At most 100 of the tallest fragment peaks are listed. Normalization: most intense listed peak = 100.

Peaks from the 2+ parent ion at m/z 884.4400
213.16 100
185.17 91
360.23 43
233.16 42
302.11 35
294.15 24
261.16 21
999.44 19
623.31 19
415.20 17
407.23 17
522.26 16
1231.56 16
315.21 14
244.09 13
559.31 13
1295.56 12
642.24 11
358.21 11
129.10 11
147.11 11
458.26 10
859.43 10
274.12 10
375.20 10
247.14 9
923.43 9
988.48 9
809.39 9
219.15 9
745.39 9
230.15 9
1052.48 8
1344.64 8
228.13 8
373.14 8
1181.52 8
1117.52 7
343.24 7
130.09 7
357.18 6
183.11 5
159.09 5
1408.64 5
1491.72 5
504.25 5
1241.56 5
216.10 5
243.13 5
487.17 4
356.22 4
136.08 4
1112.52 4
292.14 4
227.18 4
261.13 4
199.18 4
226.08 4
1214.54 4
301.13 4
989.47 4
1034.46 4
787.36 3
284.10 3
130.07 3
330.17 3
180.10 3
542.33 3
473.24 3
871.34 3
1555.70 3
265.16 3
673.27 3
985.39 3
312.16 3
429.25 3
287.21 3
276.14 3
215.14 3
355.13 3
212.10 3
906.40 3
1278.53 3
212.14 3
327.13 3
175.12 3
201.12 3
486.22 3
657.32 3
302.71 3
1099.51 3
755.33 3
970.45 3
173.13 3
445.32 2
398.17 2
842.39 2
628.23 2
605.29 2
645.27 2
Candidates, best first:
1. LVFLNEENWTDLM[+15.9949]K | near certain
Modified residues: oxidation on M13; Elemental formula: C80H122N18O25S; Precursor error: +5.9 ppm; Explained intensity: 72%; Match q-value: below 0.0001; Protein match: Thioredoxin-related transmembrane protein 1 (dpy-11, G5EC91); Protein positions: 26-39; Species: Caenorhabditis elegans; Precursor neutral mass: 1766.865 Da
Labelled peaks: y1-H2O at 129.10, y1-NH3 at 130.09, y1 at 147.11, Imm-W at 159.09, a2 at 185.17, b2 at 213.16, int. NE-CO at 216.10, int. VF-CO at 219.15, int. NE-H2O at 226.08, int. LN at 228.13, y2-CH4SO at 230.15, int. FL-CO at 233.16, int. NE at 244.09, int. VF at 247.14, int. LM[+15.9949] at 261.13, int. FL at 261.16, y2-H2O at 276.14, y2 at 294.15, int. NW at 301.13, int. TDL-H2O at 312.16, int. TDL at 330.17, y3-CH4SO at 343.24, int. NEE-H2O at 355.13, int. LNE at 357.18, b3 at 360.23, int. NEE at 373.14, int. FLN at 375.20, y3 at 407.23, y4-CH4SO at 458.26, int. LNEE at 486.22, y4-H2O at 504.25, y4 at 522.26, y5-CH4SO at 559.31, y5-H2O at 605.29, y5 at 623.31, y6-CH4SO at 745.39, y6 at 809.39, y7-CH4SO at 859.43, y7-NH3 at 906.40, y7 at 923.43, y8-CH4SO at 988.48, y8-H2O at 1034.46, y8 at 1052.48, y9-CH4SO at 1117.52, y9 at 1181.52, y10-CH4SO at 1231.56, y10-NH3 at 1278.53, y10 at 1295.56, y11-CH4SO at 1344.64, y11 at 1408.64, y12-CH4SO at 1491.72

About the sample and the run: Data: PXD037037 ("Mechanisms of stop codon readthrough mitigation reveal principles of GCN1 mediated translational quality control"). The study covers Caenorhabditis elegans and Homo sapiens. Peptides were produced with trypsin as the protease. Fragmentation by HCD; spectra measured on Q Exactive HF.